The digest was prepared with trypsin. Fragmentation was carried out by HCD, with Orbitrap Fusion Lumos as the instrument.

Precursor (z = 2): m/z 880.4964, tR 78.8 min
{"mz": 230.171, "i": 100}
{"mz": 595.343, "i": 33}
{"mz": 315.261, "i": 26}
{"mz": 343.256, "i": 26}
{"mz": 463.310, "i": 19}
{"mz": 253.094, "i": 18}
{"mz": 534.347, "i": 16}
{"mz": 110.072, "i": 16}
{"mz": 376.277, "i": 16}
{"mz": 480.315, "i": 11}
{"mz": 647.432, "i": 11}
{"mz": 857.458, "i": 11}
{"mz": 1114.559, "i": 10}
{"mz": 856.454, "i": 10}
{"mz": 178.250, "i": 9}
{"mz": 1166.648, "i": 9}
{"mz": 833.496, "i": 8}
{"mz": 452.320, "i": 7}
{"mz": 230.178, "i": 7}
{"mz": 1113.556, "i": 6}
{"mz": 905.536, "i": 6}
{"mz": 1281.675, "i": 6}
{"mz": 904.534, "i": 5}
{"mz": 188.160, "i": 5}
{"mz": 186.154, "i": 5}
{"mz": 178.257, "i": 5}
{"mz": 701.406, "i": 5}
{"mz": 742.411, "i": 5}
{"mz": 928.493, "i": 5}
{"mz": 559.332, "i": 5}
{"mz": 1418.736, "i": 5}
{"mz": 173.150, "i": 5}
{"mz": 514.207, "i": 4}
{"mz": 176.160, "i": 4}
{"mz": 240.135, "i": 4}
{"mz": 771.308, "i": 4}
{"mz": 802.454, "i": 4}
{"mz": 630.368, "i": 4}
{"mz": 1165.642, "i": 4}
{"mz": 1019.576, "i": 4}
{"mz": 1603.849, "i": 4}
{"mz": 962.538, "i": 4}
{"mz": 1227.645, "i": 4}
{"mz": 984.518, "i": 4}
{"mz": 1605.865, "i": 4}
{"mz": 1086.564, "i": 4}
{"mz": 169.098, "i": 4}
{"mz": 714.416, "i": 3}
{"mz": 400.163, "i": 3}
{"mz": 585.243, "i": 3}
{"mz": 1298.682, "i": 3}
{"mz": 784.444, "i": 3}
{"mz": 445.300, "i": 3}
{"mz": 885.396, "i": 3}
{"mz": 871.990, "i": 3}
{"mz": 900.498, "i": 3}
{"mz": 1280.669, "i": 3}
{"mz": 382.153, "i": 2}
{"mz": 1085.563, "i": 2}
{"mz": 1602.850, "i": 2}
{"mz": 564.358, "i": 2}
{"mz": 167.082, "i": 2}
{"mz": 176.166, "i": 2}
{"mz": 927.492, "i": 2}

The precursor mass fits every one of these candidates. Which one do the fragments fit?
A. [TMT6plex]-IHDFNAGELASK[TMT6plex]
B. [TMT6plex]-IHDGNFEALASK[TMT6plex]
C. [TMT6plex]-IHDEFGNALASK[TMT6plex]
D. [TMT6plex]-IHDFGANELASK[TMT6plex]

Best fit: A

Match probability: 99%
Ions assigned: y1+ 376.277, y2+ 463.310, y3+ 534.347, y4+ 647.432, y6+ 833.496, y7+ 904.534, y9+ 1165.642, y10+ 1280.669, b1+ 343.256, b2+ 480.315, b3+ 595.343, b4+ 742.411, b5+ 856.454, b6+ 927.492, b7+ 984.518, b8+ 1113.556, y2-H2O+ 445.300, a1+ 315.261, a2+ 452.320, a4+ 714.416, a8+ 1085.563, internal-HD 253.094, internal-HDF 400.163, internal-HDFN 514.207, imm. H 110.072, whole tag 230.171, b5+ isotope 857.458, y7+ isotope 905.536